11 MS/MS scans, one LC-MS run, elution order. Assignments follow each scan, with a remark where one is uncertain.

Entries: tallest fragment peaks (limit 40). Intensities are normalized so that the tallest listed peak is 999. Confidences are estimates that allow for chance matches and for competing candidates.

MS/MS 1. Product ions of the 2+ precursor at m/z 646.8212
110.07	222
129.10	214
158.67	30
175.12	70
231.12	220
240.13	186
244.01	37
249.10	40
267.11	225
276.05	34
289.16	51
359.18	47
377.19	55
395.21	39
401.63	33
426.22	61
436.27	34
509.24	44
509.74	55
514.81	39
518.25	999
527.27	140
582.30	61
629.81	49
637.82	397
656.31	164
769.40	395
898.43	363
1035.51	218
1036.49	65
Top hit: EKHELETHNR
Reliability: confident, 99%
Monoisotopic mass: 1291.6269 Da | Explained intensity: 78% | Bond coverage: 9 of 9 | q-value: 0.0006 | Species: Helicobacter pylori | Stretches of unproven order: none
Fragment matches: 175.12 is y1, 289.16 is y2, 426.22 is y3, 527.27 is y4, 656.31 is y5, 769.40 is y6, 898.43 is y7, 518.25 is y8++, 582.30 is y9++, 395.21 is b3, 509.74 is y8-NH3++, 240.13 is b2-H2O, 377.19 is b3-H2O, 637.82 is p-H2O++, 249.10 is internal HE-H2O, 267.11 is internal HE, 509.24 is internal HELE, 110.07 is imm H

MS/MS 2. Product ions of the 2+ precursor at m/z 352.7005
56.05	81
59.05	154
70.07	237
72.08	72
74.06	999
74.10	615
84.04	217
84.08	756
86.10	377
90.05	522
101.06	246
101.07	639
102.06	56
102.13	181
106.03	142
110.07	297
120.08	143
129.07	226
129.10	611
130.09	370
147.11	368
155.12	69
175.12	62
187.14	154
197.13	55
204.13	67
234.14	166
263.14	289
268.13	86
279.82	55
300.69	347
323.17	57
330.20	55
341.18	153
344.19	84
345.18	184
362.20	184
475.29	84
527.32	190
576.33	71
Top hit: GATIQSK
Reliability: fairly confident, 90%
Monoisotopic mass: 703.3865 Da | Explained intensity: 55% | Bond coverage: 5 of 6 | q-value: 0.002 | Stretches of unproven order: G1-A2
Fragment matches: 147.11 is y1, 234.14 is y2, 362.20 is y3, 475.29 is y4, 576.33 is y5, 129.07 is b2, 129.10 is y1-H2O, 130.09 is y1-NH3, 344.19 is y3-H2O, 345.18 is y3-NH3, 101.07 is a2, 74.06 is imm T, 84.04 is imm Q-NH3, 84.08 is imm K-NH3, 86.10 is imm L/I

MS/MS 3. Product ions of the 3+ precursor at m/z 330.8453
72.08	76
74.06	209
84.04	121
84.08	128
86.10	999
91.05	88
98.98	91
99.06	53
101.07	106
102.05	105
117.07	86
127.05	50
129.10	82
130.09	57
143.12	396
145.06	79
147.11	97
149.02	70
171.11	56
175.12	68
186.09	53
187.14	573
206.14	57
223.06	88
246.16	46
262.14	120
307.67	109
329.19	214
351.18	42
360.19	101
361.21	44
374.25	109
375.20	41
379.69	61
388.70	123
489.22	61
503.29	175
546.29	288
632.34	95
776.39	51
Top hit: TLGSEEARK
Reliability: confident, 99%
Monoisotopic mass: 989.5142 Da | Explained intensity: 71% | Bond coverage: 6 of 8 | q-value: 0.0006 | Stretches of unproven order: T1-L2, A7-R8
Fragment matches: 147.11 is y1, 74.06 is y1++, 374.25 is y3, 503.29 is y4, 632.34 is y5, 360.19 is y6++, 776.39 is y7, 388.70 is y7++, 129.10 is y1-H2O, 130.09 is y1-NH3, 307.67 is y5-H2O++, 351.18 is y6-H2O++, 379.69 is y7-H2O++, 187.14 is a2, 117.07 is internal GS-CO, 127.05 is internal GS-H2O, 143.12 is internal LG-CO, 145.06 is internal GS, 171.11 is internal LG, 84.04 is imm E-H2O, 84.08 is imm K-NH3, 86.10 is imm L/I, 102.05 is imm E

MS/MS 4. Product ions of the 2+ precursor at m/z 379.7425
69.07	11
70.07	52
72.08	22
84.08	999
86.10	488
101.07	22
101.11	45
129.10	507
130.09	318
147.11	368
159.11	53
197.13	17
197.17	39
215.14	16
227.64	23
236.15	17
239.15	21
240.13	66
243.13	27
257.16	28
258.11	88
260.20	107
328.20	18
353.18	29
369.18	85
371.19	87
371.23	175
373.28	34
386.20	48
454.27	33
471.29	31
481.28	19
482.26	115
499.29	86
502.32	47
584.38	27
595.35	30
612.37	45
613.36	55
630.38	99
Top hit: KAGIEIK
Reliability: leaning, 65%
Fragment matches: 147.11 is y1, 260.20 is y2, 502.32 is y4, 630.38 is y6, 257.16 is b3, 499.29 is b5, 612.37 is b6, 129.10 is y1-H2O, 130.09 is y1-NH3, 613.36 is y6-NH3, 239.15 is b3-H2O, 240.13 is b3-NH3, 481.28 is b5-H2O, 482.26 is b5-NH3, 595.35 is b6-NH3, 101.11 is a1, 471.29 is a5, 584.38 is a6, 371.23 is p-NH3++, 215.14 is internal IE-CO, 243.13 is internal IE, 371.19 is internal AGIE, 84.08 is imm K-NH3, 86.10 is imm L/I

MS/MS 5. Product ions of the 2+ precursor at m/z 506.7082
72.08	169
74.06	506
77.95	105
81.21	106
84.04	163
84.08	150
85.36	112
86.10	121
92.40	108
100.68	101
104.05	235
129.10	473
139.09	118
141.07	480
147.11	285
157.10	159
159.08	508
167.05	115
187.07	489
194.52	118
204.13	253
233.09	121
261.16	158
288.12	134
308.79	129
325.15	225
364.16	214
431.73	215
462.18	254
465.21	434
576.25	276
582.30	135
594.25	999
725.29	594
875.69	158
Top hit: ADTMETC(cam)GK
Reliability: confident, 99%
Monoisotopic mass: 1011.4001 Da | Explained intensity: 68% | Bond coverage: 7 of 8 | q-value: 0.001 | Stretches of unproven order: A1-D2
Fragment matches: 147.11 is y1, 204.13 is y2, 364.16 is y3, 465.21 is y4, 594.25 is y5, 725.29 is y6, 187.07 is b2, 288.12 is b3, 129.10 is y1-H2O, 576.25 is y5-H2O, 462.18 is y8-H2O++, 159.08 is a2, 233.09 is internal TM, 74.06 is imm T, 84.04 is imm E-H2O, 84.08 is imm K-NH3, 104.05 is imm M

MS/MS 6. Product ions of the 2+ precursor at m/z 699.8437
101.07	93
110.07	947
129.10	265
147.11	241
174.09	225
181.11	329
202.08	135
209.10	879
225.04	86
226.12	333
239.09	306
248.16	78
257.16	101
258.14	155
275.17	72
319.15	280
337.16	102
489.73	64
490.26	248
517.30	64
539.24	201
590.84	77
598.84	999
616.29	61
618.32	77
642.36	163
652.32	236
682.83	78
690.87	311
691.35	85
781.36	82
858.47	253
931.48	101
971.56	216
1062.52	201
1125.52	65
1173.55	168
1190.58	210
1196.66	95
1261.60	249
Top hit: HAQMALEQSQQK
Reliability: confident, 99%
Monoisotopic mass: 1397.6721 Da | Explained intensity: 57% | Bond coverage: 9 of 11 | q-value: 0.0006 | Stretches of unproven order: H1-A2, S9-Q10
Fragment matches: 147.11 is y1, 275.17 is y2, 490.26 is y4, 618.32 is y5, 931.48 is y8, 1062.52 is y9, 1190.58 is y10, 209.10 is b2, 337.16 is b3, 539.24 is b5, 652.32 is b6, 781.36 is b7, 129.10 is y1-H2O, 257.16 is y2-H2O, 258.14 is y2-NH3, 1173.55 is y10-NH3, 319.15 is b3-H2O, 489.73 is b9-H2O++, 181.11 is a2, 101.07 is imm Q, 110.07 is imm H

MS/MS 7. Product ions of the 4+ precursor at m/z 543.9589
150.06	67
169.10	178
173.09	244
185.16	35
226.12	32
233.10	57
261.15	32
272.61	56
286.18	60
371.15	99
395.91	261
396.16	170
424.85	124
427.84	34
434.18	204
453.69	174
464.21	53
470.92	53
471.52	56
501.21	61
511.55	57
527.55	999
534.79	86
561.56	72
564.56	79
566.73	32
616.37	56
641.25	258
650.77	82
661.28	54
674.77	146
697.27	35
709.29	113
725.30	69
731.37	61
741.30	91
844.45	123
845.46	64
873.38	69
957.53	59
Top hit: no confident match

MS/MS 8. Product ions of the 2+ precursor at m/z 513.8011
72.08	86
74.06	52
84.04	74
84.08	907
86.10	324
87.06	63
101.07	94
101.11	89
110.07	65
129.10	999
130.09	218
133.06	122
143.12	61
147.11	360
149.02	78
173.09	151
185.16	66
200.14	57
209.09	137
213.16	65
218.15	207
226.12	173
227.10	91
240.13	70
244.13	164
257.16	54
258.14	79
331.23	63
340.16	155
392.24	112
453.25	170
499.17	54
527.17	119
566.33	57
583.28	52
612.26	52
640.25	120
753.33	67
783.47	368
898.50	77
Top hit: KDPNQLIAK
Reliability: confident, 99%
Monoisotopic mass: 1025.5869 Da | Explained intensity: 77% | Bond coverage: 6 of 8 | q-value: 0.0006 | Species: Helicobacter pylori | Stretches of unproven order: P3-Q5
Fragment matches: 147.11 is y1, 218.15 is y2, 331.23 is y3, 783.47 is y7, 392.24 is y7++, 898.50 is y8, 244.13 is b2, 583.28 is b5, 129.10 is y1-H2O, 130.09 is y1-NH3, 200.14 is y2-H2O, 226.12 is b2-H2O, 227.10 is b2-NH3, 101.11 is a1, 340.16 is internal PNQ, 453.25 is internal PNQL, 566.33 is internal PNQLI, 84.04 is imm Q-NH3, 84.08 is imm K-NH3, 86.10 is imm L/I, 87.06 is imm N, 101.07 is imm Q

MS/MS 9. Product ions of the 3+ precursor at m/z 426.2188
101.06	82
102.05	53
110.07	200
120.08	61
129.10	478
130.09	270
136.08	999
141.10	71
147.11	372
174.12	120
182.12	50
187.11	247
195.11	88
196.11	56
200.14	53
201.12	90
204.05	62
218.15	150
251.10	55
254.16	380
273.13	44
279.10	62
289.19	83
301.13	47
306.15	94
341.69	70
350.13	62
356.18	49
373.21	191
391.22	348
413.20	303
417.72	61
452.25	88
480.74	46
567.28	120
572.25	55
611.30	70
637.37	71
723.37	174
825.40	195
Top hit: RPHYGVDYAAK
Reliability: confident, 99%
Monoisotopic mass: 1275.6360 Da | Explained intensity: 85% | Bond coverage: 9 of 10 | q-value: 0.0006 | Stretches of unproven order: R1-P2
Fragment matches: 147.11 is y1, 218.15 is y2, 289.19 is y3, 452.25 is y4, 567.28 is y5, 723.37 is y7, 254.16 is b2, 391.22 is b3, 196.11 is b3++, 611.30 is b5, 306.15 is b5++, 825.40 is b7, 413.20 is b7++, 129.10 is y1-H2O, 130.09 is y1-NH3, 200.14 is y2-H2O, 201.12 is y2-NH3, 373.21 is b3-H2O, 187.11 is b3-H2O++, 251.10 is internal DY-CO, 273.13 is internal HY-CO, 279.10 is internal DY, 301.13 is internal HY, 350.13 is internal DYA, 110.07 is imm H, 136.08 is imm Y

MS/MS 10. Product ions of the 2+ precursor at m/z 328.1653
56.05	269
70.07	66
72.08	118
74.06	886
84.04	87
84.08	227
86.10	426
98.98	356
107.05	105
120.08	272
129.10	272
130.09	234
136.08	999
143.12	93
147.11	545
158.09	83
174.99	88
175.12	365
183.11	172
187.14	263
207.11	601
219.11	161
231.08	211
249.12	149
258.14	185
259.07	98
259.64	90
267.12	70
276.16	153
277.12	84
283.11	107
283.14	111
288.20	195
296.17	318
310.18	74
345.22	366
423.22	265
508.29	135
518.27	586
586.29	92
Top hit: not identified

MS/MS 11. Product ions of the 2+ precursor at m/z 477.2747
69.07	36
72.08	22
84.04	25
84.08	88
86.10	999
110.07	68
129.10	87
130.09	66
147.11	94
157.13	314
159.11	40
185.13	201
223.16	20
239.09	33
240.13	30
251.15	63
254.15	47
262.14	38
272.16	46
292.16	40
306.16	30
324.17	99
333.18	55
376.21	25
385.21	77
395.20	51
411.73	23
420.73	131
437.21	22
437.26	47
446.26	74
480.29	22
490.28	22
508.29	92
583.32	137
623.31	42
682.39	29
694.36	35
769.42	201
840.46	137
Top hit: IASVHLADK
Reliability: confident, 99%
Monoisotopic mass: 952.5342 Da | Explained intensity: 92% | Bond coverage: 8 of 8 | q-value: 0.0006 | Stretches of unproven order: none
Fragment matches: 147.11 is y1, 262.14 is y2, 333.18 is y3, 446.26 is y4, 583.32 is y5, 292.16 is y5++, 682.39 is y6, 769.42 is y7, 385.21 is y7++, 840.46 is y8, 420.73 is y8++, 185.13 is b2, 272.16 is b3, 508.29 is b5, 129.10 is y1-H2O, 130.09 is y1-NH3, 376.21 is y7-H2O++, 411.73 is y8-H2O++, 254.15 is b3-H2O, 490.28 is b5-H2O, 157.13 is a2, 480.29 is a5, 223.16 is internal HL-CO, 251.15 is internal HL, 306.16 is internal SVH-H2O, 324.17 is internal SVH, 395.20 is internal ASVH, 72.08 is imm V, 84.08 is imm K-NH3, 86.10 is imm L/I, 110.07 is imm H

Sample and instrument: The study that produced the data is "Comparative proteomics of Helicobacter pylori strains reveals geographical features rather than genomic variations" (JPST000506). Sample details: organism: Helicobacter pylori. For digestion, trypsin was used.